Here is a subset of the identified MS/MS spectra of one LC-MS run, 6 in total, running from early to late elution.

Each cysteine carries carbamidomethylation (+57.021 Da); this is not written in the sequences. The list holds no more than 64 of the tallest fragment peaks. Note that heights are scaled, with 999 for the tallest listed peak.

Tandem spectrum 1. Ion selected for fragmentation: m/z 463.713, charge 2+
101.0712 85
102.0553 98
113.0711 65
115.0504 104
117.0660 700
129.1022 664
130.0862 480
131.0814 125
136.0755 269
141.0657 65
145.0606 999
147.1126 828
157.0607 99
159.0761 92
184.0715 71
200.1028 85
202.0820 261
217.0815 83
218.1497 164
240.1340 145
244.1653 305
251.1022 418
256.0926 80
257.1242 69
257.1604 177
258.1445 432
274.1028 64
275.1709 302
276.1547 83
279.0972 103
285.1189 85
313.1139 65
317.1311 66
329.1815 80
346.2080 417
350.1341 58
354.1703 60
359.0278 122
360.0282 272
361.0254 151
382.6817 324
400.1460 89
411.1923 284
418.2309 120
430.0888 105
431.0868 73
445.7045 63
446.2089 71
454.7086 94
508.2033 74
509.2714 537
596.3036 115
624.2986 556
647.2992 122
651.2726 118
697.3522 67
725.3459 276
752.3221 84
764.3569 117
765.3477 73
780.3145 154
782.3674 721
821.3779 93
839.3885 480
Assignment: SGGTN[+0.9840]YAQK (0.99)
Share of listed intensity explained: 81%
Bonds covered: 8 of 8
Organism: Homo sapiens
Order not shown by the fragments: none
Annotated peaks: 101.07 -> Q immonium, 115.05 -> internal-GG, 117.07 -> a2, 129.10 -> y1-H2O, 130.09 -> y1-NH3, 131.08 -> internal-GT-CO, 136.08 -> Y immonium, 141.07 -> internal-GT-H2O, 145.06 -> b2, 147.11 -> y1, 159.08 -> internal-GT, 184.07 -> b3-H2O, 200.10 -> internal-AQ, 202.08 -> b3, 217.08 -> internal-TN[+0.9840], 251.10 -> internal-N[+0.9840]Y-CO, 256.09 -> internal-GTN[+0.9840]-H2O, 257.16 -> y2-H2O, 258.14 -> y2-NH3, 274.10 -> internal-GTN[+0.9840], 275.17 -> y2, 279.10 -> internal-N[+0.9840]Y, 285.12 -> b4-H2O, 329.18 -> y3-NH3, 346.21 -> y3, 350.13 -> internal-N[+0.9840]YA, 354.17 -> y6-H2O++, 382.68 -> y7-H2O++, 400.15 -> b5-H2O, 411.19 -> y8-H2O++, 454.71 -> prec-H2O++, 509.27 -> y4, 624.30 -> y5, 725.35 -> y6, 752.32 -> a8, 764.36 -> y7-H2O, 765.35 -> y7-NH3, 780.31 -> b8, 782.37 -> y7, 821.38 -> y8-H2O, 839.39 -> y8

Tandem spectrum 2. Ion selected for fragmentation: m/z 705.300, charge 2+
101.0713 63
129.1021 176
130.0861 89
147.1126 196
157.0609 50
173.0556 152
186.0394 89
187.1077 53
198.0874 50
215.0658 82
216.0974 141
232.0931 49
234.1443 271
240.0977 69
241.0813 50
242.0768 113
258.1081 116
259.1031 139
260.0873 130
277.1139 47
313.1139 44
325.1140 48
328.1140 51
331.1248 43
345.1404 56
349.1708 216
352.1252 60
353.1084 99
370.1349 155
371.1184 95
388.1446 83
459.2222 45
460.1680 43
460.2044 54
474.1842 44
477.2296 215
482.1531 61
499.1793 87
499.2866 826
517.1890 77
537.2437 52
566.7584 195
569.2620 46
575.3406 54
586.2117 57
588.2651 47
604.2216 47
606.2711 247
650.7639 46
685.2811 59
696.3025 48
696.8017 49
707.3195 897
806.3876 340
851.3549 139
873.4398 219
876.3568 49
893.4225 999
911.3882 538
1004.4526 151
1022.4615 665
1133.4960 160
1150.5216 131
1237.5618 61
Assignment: GN[+0.9840]SQESVTEQDSK (0.90)
Share of listed intensity explained: 72%
Bonds covered: 11 of 12
Order not shown by the fragments: G1-N2
Annotated peaks: 101.07 -> Q immonium, 129.10 -> y1-H2O, 130.09 -> y1-NH3, 147.11 -> y1, 173.06 -> b2, 187.11 -> internal-SV, 198.09 -> internal-SQ-H2O, 216.10 -> internal-SQ, 232.09 -> a3, 234.14 -> y2, 240.10 -> internal-QE-H2O, 242.08 -> b3-H2O, 258.11 -> internal-QE, 260.09 -> b3, 313.11 -> internal-N[+0.9840]SQ-H2O, 331.12 -> internal-N[+0.9840]SQ, 345.14 -> internal-SQE, 349.17 -> y3, 370.13 -> b4-H2O, 371.12 -> b4-NH3, 388.14 -> b4, 459.22 -> y4-H2O, 460.17 -> internal-N[+0.9840]SQE, 460.20 -> y4-NH3, 474.18 -> internal-TEQD, 477.23 -> y4, 499.18 -> b5-H2O, 517.19 -> b5, 566.76 -> y10-H2O++, 586.21 -> b6-H2O, 588.27 -> y5-H2O, 604.22 -> b6, 606.27 -> y5, 685.28 -> b7-H2O, 696.30 -> prec-H2O++, 696.80 -> prec-H2O++ isotope, 707.32 -> y6, 806.39 -> y7, 893.42 -> y8, 1004.45 -> y9-H2O, 1022.46 -> y9, 1133.50 -> y10-NH3, 1150.52 -> y10, 1237.56 -> y11

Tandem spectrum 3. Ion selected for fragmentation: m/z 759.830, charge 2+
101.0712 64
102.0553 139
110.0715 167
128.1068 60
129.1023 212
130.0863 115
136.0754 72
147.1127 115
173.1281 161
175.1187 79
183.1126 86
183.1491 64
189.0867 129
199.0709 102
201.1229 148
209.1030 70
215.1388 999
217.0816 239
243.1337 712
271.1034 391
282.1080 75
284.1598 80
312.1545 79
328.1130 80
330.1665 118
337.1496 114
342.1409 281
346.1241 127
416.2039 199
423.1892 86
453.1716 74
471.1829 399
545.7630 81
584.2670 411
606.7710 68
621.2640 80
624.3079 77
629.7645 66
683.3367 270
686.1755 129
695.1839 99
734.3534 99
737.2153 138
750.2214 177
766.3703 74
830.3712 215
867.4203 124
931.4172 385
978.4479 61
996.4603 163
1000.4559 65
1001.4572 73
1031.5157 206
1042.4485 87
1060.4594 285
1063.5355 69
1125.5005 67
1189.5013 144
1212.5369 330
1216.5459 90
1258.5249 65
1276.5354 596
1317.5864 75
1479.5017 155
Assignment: LESEETM[+15.9949]VLEAHD (0.90)
Share of listed intensity explained: 68%
Bonds covered: 10 of 12
Organism: Homo sapiens
Order not shown by the fragments: L1-E2, H12-D13
Annotated peaks: 102.06 -> E immonium, 110.07 -> H immonium, 189.09 -> internal-ES-CO, 199.07 -> internal-ES-H2O, 209.10 -> internal-AH, 215.14 -> a2, 217.08 -> internal-ES, 243.13 -> b2, 271.10 -> y2, 312.15 -> b3-H2O, 328.11 -> internal-ESE-H2O, 330.17 -> b3, 342.14 -> y3, 346.12 -> internal-ESE, 453.17 -> y4-H2O, 471.18 -> y4, 584.27 -> y5, 629.76 -> y11-H2O++, 683.34 -> y6, 766.37 -> y7-CH4SO, 830.37 -> y7, 867.42 -> y8-CH4SO, 931.42 -> y8, 996.46 -> y9-CH4SO, 1042.45 -> y9-H2O, 1060.46 -> y9, 1125.50 -> y10-CH4SO, 1189.50 -> y10, 1212.54 -> y11-CH4SO, 1258.52 -> y11-H2O, 1276.54 -> y11

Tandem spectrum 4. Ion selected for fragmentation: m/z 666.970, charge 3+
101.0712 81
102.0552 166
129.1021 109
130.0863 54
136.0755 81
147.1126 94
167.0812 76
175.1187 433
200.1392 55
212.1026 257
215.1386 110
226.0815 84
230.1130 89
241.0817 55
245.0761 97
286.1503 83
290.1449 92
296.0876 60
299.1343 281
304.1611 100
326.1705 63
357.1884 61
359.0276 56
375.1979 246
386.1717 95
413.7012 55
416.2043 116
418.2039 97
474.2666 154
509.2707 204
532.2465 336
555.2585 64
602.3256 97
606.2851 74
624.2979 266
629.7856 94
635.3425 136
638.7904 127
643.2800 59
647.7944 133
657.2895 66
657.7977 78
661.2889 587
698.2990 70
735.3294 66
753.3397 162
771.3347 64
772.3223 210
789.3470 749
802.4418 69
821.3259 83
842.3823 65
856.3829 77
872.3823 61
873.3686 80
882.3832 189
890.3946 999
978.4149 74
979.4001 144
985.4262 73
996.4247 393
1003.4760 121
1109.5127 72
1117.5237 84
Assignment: PNSPLDEENLTQENQDR (0.99)
Share of listed intensity explained: 73%
Bonds covered: 14 of 16
Organism: Homo sapiens
Order not shown by the fragments: P1-N2, P4-L5
Annotated peaks: 101.07 -> Q immonium, 102.06 -> E immonium, 175.12 -> y1, 212.10 -> b2, 215.14 -> internal-LT, 230.11 -> internal-TQ, 245.08 -> internal-DE, 290.14 -> y2, 299.13 -> b3, 326.17 -> internal-PLD, 386.17 -> y6-H2O++, 418.20 -> y3, 509.27 -> b5, 532.25 -> y4, 606.29 -> b6-H2O, 624.30 -> b6, 643.28 -> y5-H2O, 661.29 -> y5, 698.30 -> internal-PLDEEN, 735.33 -> b7-H2O, 753.34 -> b7, 771.33 -> y6-H2O, 772.32 -> y6-NH3, 789.35 -> y6, 842.38 -> y14-NH3++, 872.38 -> y7-H2O, 873.37 -> y7-NH3, 882.38 -> b8, 890.39 -> y7, 978.41 -> b9-H2O, 979.40 -> b9-NH3, 996.42 -> b9, 1003.48 -> y8, 1109.51 -> b10, 1117.52 -> y9

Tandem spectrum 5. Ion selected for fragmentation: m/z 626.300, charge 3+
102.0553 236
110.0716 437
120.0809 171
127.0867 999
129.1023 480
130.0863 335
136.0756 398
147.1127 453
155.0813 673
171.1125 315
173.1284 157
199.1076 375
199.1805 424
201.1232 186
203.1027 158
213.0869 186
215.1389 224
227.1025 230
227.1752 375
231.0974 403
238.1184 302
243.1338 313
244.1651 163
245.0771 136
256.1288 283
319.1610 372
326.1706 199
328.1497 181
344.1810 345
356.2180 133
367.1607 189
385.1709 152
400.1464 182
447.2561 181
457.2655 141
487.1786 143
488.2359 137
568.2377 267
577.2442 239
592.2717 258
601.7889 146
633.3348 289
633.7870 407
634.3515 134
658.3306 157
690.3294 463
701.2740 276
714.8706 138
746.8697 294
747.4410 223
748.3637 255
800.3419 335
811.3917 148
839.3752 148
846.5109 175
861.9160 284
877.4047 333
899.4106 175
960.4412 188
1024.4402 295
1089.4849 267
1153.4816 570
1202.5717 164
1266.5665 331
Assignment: GPTELLIEM[+15.9949]EDWKGDK (0.90)
Share of listed intensity explained: 78%
Bonds covered: 13 of 15
Organism: Homo sapiens
Order not shown by the fragments: G1-P2, G14-D15
Annotated peaks: 102.06 -> E immonium, 127.09 -> a2, 129.10 -> y1-H2O, 130.09 -> y1-NH3, 147.11 -> y1, 155.08 -> b2, 171.11 -> internal-PT-CO, 199.11 -> internal-PT, 199.18 -> internal-LL-CO, 203.10 -> internal-TE-CO, 213.09 -> internal-TE-H2O, 215.14 -> internal-EL-CO, 227.18 -> internal-LL, 231.10 -> internal-TE, 238.12 -> b3-H2O, 243.13 -> internal-EL, 245.08 -> internal-ED, 256.13 -> b3, 319.16 -> y3, 326.17 -> internal-TEL-H2O, 328.15 -> internal-PTE, 344.18 -> internal-TEL, 356.22 -> internal-ELL, 367.16 -> b4-H2O, 385.17 -> b4, 447.26 -> y4, 457.27 -> internal-TELL, 568.24 -> y9-H2O++, 577.24 -> y9++, 601.79 -> y10-CH4SO++, 633.33 -> y5, 633.79 -> y10++, 658.33 -> y11-CH4SO++, 690.33 -> y11++, 714.87 -> y12-CH4SO++, 746.87 -> y12++, 748.36 -> y6, 811.39 -> y13++, 861.92 -> y14++, 877.40 -> y7, 960.44 -> y8-CH4SO, 1024.44 -> y8, 1089.48 -> y9-CH4SO, 1153.48 -> y9, 1202.57 -> y10-CH4SO, 1266.57 -> y10

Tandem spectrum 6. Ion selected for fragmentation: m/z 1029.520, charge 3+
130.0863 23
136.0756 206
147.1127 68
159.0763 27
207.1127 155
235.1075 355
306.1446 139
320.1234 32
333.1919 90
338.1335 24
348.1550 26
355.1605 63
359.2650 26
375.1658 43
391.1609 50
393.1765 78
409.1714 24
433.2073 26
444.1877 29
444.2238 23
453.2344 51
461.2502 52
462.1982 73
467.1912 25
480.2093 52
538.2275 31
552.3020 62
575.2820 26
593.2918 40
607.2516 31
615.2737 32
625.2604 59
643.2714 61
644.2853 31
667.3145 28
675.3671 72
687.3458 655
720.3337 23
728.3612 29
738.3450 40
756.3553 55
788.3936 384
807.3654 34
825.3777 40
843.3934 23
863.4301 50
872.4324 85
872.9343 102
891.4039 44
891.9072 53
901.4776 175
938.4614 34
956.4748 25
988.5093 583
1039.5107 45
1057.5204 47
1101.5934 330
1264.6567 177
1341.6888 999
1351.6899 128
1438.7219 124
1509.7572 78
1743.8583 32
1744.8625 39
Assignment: ETTKPSKQSNNKYAASSYLSLTPEQWK (0.99)
Share of listed intensity explained: 65%
Bonds covered: 13 of 26
Order not shown by the fragments: E1-K12, Y13-A14, P23-E24
Annotated peaks: 130.09 -> y1-NH3, 136.08 -> Y immonium, 147.11 -> y1, 159.08 -> internal-AS, 207.11 -> internal-YA-CO, 235.11 -> internal-YA, 306.14 -> internal-YAA, 320.12 -> internal-SSY-H2O, 333.19 -> y2, 338.13 -> internal-SSY, 355.16 -> internal-PEQ, 393.18 -> internal-YAAS, 409.17 -> internal-ASSY, 444.19 -> internal-EQW, 444.22 -> y3-NH3, 461.25 -> y3, 687.35 -> y5, 788.39 -> y6, 863.43 -> y15-H2O++, 872.43 -> y15++, 872.93 -> y15++ isotope, 901.48 -> y7, 988.51 -> y8, 1101.59 -> y9, 1264.66 -> y10, 1351.69 -> y11, 1438.72 -> y12, 1509.76 -> y13, 1743.86 -> y15, 1744.86 -> y15 isotope

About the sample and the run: The sample analysed here came from Homo sapiens. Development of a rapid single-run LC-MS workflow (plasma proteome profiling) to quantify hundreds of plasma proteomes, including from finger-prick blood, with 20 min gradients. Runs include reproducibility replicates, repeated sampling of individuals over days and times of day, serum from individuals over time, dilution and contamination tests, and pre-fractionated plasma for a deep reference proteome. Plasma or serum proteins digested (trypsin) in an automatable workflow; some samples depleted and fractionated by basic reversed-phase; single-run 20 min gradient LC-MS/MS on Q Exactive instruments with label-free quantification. How were the ions fragmented? By HCD.